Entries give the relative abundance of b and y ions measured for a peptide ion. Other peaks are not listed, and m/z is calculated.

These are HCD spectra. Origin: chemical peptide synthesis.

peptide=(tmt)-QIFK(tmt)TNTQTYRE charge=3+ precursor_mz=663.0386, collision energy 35
148.060	27.27 y(1)+
304.162	13.64 y(2)+
358.229	100.00 b(1)+
467.225	12.12 y(3)+
471.313	46.97 b(2)+
488.323	62.11 b(4)++
538.847	39.40 b(5)++
568.273	13.64 y(4)+
595.869	54.54 b(6)++
646.392	51.51 b(7)++
685.367	19.70 y(9)++
710.422	81.84 b(8)++
758.901	42.43 y(10)++
760.945	71.19 b(9)++
797.379	30.30 y(6)+
815.444	100.00 y(11)++
842.477	40.92 b(10)++
911.422	18.18 y(7)+
1012.469	21.22 y(8)+

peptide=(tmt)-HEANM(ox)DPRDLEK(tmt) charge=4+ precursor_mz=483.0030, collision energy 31
184.118	2.00 b(1)++
248.639	9.00 b(2)++
284.158	7.00 b(3)++
341.180	12.00 b(4)++
367.229	10.00 b(1)+
376.276	4.00 y(1)+
414.697	5.00 b(5)++
472.211	18.01 b(6)++
493.795	100.00 y(6)++
496.272	6.00 b(2)+
505.318	2.00 y(2)+
551.309	1.00 y(7)++
567.309	4.00 b(3)+
624.826	3.00 y(8)++
681.352	3.00 b(4)+
681.848	4.00 y(9)++
717.366	1.00 y(10)++
733.429	1.00 y(4)+

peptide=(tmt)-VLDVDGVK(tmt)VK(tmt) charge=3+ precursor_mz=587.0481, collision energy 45
329.239	72.02 b(1)+
376.276	60.99 y(1)+
416.805	8.00 y(3)++
442.323	21.00 b(2)+
466.339	2.00 y(4)++
475.344	38.99 y(2)+
494.850	54.00 y(5)++
552.363	4.00 y(6)++
557.350	100.00 b(3)+
601.897	12.00 y(7)++
642.900	7.00 b(8)++
656.418	13.00 b(4)+
659.411	4.00 y(8)++
692.434	2.00 b(9)++
715.953	11.00 y(9)++
771.445	45.00 b(5)+
828.466	28.00 b(6)+
927.535	17.00 b(7)+
988.692	8.00 y(5)+
1103.719	6.00 y(6)+
1202.787	3.00 y(7)+
1317.814	2.00 y(8)+

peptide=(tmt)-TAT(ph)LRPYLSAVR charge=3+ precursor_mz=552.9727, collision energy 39
175.119	75.98 y(1)+
274.187	3.00 y(2)+
331.218	11.00 b(1)+
345.224	5.00 y(3)+
402.255	13.00 b(2)+
403.232	21.00 y(7)++
426.731	5.00 b(5)++
432.257	21.00 y(4)+
481.283	8.00 y(8)++
537.825	47.00 y(9)++
545.341	26.00 y(5)+
613.331	1.00 b(8)++
708.404	17.00 y(6)+
805.457	100.00 y(7)+

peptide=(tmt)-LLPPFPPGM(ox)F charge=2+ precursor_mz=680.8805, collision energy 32
166.086	2.00 y(1)+
313.122	4.00 y(2)+
343.254	18.01 b(1)+
370.143	1.00 y(3)+
456.338	87.01 b(2)+
467.196	12.00 y(4)+
553.391	10.00 b(3)+
564.249	89.01 y(5)+
650.444	1.00 b(4)+
797.512	100.00 b(5)+
905.423	7.00 y(8)+
1048.639	2.00 b(8)+